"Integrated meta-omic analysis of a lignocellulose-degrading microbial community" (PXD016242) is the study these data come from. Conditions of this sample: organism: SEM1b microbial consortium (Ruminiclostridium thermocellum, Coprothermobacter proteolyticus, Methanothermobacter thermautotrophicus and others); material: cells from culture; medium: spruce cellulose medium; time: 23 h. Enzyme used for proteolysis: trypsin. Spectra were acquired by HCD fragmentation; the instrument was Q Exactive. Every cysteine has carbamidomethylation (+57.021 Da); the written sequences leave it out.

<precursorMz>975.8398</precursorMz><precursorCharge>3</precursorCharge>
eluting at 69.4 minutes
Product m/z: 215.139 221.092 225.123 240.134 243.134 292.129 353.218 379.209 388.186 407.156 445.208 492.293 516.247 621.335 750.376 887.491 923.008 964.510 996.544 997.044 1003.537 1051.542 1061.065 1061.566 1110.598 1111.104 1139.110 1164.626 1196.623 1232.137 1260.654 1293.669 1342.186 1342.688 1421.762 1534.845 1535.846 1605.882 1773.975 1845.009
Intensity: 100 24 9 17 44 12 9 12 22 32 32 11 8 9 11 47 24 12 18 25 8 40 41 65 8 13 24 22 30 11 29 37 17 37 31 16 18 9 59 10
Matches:
* EIYGADGVEFAPAALKEIN[Deamidated]TLEELGFK (75%)
Annotation:
- a2, 215.139
- int. YG, 221.092
- b2-H2O, 225.123
- int. APA, 240.134
- b2, 243.134
- int. YGA, 292.129
- int. PAAL, 353.218
- b3-H2O, 388.186
- int. YGAD, 407.156
- b4-H2O, 445.208
- b5-H2O, 516.247
- y16^2, 887.491
- y17^2, 923.008
- y18^2, 996.544
- y18^2+i, 997.044
- y9, 1051.542
- y19^2, 1061.065
- y19^2+i, 1061.566
- y20^2, 1110.598
- y20^2+i, 1111.104
- y21^2, 1139.110
- y10, 1164.626
- y22^2, 1196.623
- y23^2, 1232.137
- y24^2, 1260.654
- y11, 1293.669
- y25^2, 1342.186
- y25^2+i, 1342.688
- y12, 1421.762
- y13, 1534.845
- y13+i, 1535.846
- y14, 1605.882
- y16, 1773.975
- y17, 1845.009